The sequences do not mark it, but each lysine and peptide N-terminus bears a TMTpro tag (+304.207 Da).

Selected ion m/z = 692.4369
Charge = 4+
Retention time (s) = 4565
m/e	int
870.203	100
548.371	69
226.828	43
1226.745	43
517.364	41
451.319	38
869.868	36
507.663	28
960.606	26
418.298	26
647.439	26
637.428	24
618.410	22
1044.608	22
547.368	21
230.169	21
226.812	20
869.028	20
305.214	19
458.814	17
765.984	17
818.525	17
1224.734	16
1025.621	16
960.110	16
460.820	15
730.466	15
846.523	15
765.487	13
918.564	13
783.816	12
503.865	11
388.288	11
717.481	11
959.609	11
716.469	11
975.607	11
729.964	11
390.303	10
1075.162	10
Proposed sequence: IVTVTLVTDKGDRIPVK (confidence 98%)
Calculated monoisotopic mass: 2765.7200 Da
Explained intensity: 35%
Bond coverage: 11 of 16
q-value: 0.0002
Species: Bdellovibrio bacteriovorus
Precursor neutral mass: 2765.718 Da
Residues whose order the peaks leave open: T8-D9, K10-D12, R13-I14, P15-V16
Fragment matches: 517.364: b2 | 451.319: y1 | 507.663: y8(3+) | 418.298: b1 | 647.439: y3 | 618.410: b3 | 869.028: y10(2+) | 305.214: cleaved tag | 458.814: y5(2+) | 818.525: b5 | 1025.621: y13(2+) | 918.564: y11(2+) | 783.816: y16(3+) | 717.481: b4 | 390.303: a1 | 1075.162: y14(2+)

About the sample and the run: The sample is from Bdellovibrio bacteriovorus HD100. Enzymatic digestion was performed using trypsin. Tandem mass spectra were obtained on Orbitrap Fusion Lumos.